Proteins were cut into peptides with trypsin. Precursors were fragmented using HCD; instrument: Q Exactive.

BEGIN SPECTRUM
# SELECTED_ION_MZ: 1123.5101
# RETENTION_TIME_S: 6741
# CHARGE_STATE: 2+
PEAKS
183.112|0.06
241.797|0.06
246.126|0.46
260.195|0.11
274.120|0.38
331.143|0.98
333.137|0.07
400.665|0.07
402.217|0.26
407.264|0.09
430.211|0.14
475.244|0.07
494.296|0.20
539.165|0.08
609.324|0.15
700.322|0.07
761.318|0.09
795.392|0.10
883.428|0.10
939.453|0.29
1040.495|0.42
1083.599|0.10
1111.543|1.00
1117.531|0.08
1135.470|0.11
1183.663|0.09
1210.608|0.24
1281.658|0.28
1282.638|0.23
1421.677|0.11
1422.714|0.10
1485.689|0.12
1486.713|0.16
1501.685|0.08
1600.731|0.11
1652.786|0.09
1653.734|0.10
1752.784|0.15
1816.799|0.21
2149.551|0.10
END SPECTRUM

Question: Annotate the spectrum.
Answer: a_2 (246.13); y_2 (260.20); b_2 (274.12); b_3 (331.14); a_4 (402.22); y_3 (407.26); b_4 (430.21); y_4 (494.30); y_5 (609.32); b_7 (761.32); y_6 (795.39); y_8 (939.45); y_9 (1040.50); y_10 (1111.54); b_11 (1135.47); y_11 (1210.61); y_12 (1281.66); y_14 (1485.69); y_15 (1600.73); y_17 (1816.80)

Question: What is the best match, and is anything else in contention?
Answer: C[+57.0215]LGVTDDGM[+15.9949]AVATGSWDSFLK 0.99

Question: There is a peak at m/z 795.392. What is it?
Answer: The ion at m/z 795.392 is y_6, corresponding to the last 6 residues (WDSFLK), charge 1+.